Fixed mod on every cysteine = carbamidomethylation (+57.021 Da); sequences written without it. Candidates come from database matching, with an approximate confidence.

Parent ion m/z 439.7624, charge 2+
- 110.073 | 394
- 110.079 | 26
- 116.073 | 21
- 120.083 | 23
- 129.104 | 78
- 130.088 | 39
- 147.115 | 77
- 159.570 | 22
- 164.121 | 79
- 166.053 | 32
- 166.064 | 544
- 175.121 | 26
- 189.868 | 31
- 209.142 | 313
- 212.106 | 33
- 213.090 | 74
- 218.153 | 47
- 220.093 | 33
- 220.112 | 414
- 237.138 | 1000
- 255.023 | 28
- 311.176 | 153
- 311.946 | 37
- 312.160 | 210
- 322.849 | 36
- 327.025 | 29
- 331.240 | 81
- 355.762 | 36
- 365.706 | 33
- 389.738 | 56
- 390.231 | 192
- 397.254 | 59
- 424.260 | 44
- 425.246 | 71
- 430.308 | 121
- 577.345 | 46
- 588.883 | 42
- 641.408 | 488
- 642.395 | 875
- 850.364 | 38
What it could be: {"VHPN[+0.9840]VLAK": 0.99}
Modified residues: deamidation on N4
Theoretical neutral mass: 877.5022 Da
Precursor mass error: +9.2 ppm
Explained intensity: 58%
Bonds covered: 6 of 7
Species: Homo sapiens
Residues the ladder does not order: P3-N4
Matched peaks: imm(H) (110.073) | y1-H2O (129.104) | y1-NH3 (130.088) | y1 (147.115) | a2 (209.142) | y2 (218.153) | b2 (237.138) | int PN[+0.9840]V (312.160) | y3 (331.240) | y7²⁺ (390.231) | int PN[+0.9840]VL (425.246) | y4 (430.308) | y6 (642.395)

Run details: Taxonomy: Homo sapiens. Protease: trypsin. Fragment ions were generated by HCD.